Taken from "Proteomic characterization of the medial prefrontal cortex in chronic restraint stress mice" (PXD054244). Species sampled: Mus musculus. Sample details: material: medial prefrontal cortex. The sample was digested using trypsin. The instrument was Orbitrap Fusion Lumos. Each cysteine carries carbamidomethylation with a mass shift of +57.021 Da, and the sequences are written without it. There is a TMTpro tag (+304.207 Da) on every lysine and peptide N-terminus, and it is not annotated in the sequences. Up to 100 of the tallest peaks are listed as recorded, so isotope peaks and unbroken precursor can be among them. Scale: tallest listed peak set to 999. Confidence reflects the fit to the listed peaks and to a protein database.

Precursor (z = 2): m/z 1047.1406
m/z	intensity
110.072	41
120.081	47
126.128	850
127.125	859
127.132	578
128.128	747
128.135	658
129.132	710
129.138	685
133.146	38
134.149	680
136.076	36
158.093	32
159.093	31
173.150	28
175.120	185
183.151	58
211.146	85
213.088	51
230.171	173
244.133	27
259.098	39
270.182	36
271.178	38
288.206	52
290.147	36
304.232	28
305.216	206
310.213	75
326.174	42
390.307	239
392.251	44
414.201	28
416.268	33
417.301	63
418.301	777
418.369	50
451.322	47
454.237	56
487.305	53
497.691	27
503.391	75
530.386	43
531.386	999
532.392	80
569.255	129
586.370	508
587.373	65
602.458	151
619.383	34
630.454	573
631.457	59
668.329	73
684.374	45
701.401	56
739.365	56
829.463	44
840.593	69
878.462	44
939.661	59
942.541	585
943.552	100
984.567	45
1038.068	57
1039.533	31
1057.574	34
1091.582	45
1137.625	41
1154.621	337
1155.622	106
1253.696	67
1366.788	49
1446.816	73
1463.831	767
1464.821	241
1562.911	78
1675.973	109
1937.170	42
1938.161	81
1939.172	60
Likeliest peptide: LLVPLVPDLQDVAQLR
Certainty: secure, 99%
Explained intensity: 88%; From protein: Extended synaptotagmin-1 (Esyt1, Q3U7R1); Position in protein: 298-313; Species: Mus musculus; Order not fixed by the main ion series: none
Annotation:
m/z 126.128: reporter ion
m/z 127.125: reporter ion
m/z 127.132: reporter ion
m/z 128.128: reporter ion
m/z 128.135: reporter ion
m/z 129.132: reporter ion
m/z 129.138: reporter ion
m/z 133.146: reporter ion
m/z 134.149: reporter ion
m/z 158.093: y1-NH3
m/z 175.120: y1
m/z 183.151: internal-PL-CO
m/z 211.146: internal-PL
m/z 213.088: internal-PD
m/z 271.178: y2-NH3
m/z 288.206: y2
m/z 305.216: whole tag
m/z 310.213: internal-LVP
m/z 326.174: internal-PDL
m/z 390.307: a1
m/z 414.201: internal-QDVA
m/z 416.268: y3
m/z 418.301: b1
m/z 487.305: y4
m/z 503.391: a2
m/z 531.386: b2
m/z 532.392: b2 iso1
m/z 586.370: y5
m/z 587.373: y5 iso1
m/z 602.458: a3
m/z 630.454: b3
m/z 631.457: b3 iso1
m/z 668.329: internal-PDLQDV
m/z 684.374: y6-NH3
m/z 701.401: y6
m/z 829.463: y7
m/z 840.593: b5
m/z 939.661: b6
m/z 942.541: y8
m/z 943.552: y8 iso1
m/z 1057.574: y9
m/z 1154.621: y10
m/z 1155.622: y10 iso1
m/z 1253.696: y11
m/z 1366.788: y12
m/z 1446.816: y13-NH3
m/z 1463.831: y13
m/z 1562.911: y14
m/z 1675.973: y15